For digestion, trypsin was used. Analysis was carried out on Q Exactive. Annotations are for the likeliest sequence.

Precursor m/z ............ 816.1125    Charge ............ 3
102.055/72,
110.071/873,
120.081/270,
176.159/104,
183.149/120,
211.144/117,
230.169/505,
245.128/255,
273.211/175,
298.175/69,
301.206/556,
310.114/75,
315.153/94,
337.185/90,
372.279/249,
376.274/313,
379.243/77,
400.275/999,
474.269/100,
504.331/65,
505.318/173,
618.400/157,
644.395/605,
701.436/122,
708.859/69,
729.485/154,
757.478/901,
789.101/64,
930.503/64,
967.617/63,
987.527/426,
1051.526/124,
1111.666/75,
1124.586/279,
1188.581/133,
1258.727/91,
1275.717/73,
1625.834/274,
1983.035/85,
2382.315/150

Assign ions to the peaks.
ion	m/z
imm E	102.055
imm H	110.071
imm F	120.081
internal-IP-28	183.149
internal-IP	211.144
intact tag	230.169
internal-PF	245.128
a1	273.211
internal-PIS	298.175
b1	301.206
internal-HGD	310.114
a2	372.279
y1	376.274
b2	400.275
y2	505.318
y3	618.400
b4	644.395
y4-64	701.436
a5	729.485
b5	757.478
y6-64	930.503
b7	967.617
y7-64	987.527
y7	1051.526
b9	1111.666
y8-64	1124.586
y8	1188.581
b10	1258.727
y13-64	1625.834
y16-64	1983.035

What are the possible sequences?
- [TMT6plex]-AVPFIPISGFHGDNM[Oxidation]LEK[TMT6plex] - very strong

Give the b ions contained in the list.
b1, b2, b4, b5, b7, b9 and b10.

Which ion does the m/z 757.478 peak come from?
Assignment for m/z 757.478: b5, i.e. the first 5 residues (AVPFI), charge 1+.